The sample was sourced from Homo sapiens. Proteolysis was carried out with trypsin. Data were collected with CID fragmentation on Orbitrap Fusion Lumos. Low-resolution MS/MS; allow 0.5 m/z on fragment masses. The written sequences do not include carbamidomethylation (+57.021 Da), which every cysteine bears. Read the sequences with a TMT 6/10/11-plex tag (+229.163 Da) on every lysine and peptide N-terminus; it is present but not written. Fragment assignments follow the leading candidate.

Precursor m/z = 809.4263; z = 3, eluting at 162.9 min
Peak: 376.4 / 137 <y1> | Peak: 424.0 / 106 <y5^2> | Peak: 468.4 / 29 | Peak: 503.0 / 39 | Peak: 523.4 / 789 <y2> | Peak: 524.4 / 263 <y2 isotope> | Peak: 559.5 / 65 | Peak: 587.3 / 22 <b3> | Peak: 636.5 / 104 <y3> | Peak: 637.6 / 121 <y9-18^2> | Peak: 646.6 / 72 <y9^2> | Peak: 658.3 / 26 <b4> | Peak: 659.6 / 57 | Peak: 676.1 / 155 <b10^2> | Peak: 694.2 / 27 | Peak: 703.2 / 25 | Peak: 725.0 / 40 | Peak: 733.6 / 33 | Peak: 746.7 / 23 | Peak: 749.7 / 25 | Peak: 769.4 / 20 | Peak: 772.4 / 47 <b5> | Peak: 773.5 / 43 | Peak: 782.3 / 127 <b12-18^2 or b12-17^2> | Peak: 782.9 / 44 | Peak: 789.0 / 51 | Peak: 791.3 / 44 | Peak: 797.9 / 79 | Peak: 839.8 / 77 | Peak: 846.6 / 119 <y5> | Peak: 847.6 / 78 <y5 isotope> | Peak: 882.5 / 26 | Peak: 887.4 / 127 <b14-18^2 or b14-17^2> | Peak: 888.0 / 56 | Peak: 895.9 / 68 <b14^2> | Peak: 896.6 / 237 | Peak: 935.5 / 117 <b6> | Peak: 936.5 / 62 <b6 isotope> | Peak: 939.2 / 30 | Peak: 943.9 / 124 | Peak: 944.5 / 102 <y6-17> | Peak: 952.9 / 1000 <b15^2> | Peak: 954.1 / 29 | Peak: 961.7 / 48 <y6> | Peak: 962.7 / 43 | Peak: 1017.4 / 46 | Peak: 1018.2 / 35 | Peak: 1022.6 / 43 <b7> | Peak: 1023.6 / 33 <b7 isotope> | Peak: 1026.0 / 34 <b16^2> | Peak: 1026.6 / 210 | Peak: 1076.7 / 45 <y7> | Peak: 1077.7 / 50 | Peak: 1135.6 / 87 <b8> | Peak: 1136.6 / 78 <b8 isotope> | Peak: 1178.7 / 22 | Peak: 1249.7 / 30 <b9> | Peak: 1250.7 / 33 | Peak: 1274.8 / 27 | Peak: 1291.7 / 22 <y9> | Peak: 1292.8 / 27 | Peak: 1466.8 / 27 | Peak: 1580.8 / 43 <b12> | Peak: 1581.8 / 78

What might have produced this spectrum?
NDQANYSLNTDDPLIFK
Certainty: confident, 99%
Other possibilities: n/a

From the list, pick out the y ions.
y1, y2, y3, y5, y6, y7 and y9.

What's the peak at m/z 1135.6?
For m/z 1135.6, the assignment is b8: the first 8 residues (NDQANYSL), charge 1+.